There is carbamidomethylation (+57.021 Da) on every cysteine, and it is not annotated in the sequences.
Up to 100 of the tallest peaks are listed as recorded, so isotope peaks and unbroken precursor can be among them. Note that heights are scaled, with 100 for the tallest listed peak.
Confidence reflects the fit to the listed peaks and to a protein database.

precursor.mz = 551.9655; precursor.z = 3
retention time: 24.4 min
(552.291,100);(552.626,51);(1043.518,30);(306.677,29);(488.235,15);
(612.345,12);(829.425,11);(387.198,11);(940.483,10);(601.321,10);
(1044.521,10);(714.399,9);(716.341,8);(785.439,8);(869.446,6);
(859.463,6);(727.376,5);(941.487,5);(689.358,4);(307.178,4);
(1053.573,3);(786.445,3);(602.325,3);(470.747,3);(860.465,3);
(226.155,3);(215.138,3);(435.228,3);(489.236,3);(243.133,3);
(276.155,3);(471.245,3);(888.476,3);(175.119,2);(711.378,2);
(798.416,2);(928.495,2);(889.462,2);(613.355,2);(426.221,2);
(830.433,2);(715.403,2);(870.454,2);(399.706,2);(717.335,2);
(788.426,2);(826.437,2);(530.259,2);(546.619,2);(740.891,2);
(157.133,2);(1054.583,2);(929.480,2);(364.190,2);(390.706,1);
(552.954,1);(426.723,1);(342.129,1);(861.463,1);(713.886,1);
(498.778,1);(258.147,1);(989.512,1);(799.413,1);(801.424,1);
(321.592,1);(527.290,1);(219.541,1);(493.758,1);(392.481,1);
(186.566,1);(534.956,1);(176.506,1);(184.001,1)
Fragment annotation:
258.147: y2-H2O
276.155: y2
342.129: internal-PDE
390.706: b7-H2O++
399.706: b7++
426.221: b8-H2O++
426.723: b8-H2O++ isotope
435.228: b8++
470.747: b9++
471.245: b9++ isotope
488.235: y4
489.236: y4 isotope
527.290: b10++
601.321: y5
602.325: y5 isotope
711.378: b6
713.886: y13++
714.399: y6
715.403: y6 isotope
785.439: y7
786.445: y7 isotope
798.416: b7
799.413: b7 isotope
869.446: b8
870.454: b8 isotope
940.483: b9
941.487: b9 isotope
1053.573: b10
1054.583: b10 isotope
Putative peptide: VQRPTESAAILPDEK
Certainty: very strong
Chemical formula: C71H120N20O25
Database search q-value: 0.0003
Protein match: Phenylalanine--tRNA ligase beta subunit (pheT, A0A0D8FSR6)
Species: Ferrimicrobium acidiphilum
Residues whose order the peaks leave open: V1-Q2, R3-E6, P12-D13, E14-K15

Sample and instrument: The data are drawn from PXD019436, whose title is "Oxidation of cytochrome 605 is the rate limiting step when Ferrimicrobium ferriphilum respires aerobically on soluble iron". Species sampled: Ferrimicrobium acidiphilum DSM 19497. Proteins were subjected to digestion with trypsin. Instrument and fragmentation method: Orbitrap Fusion, HCD.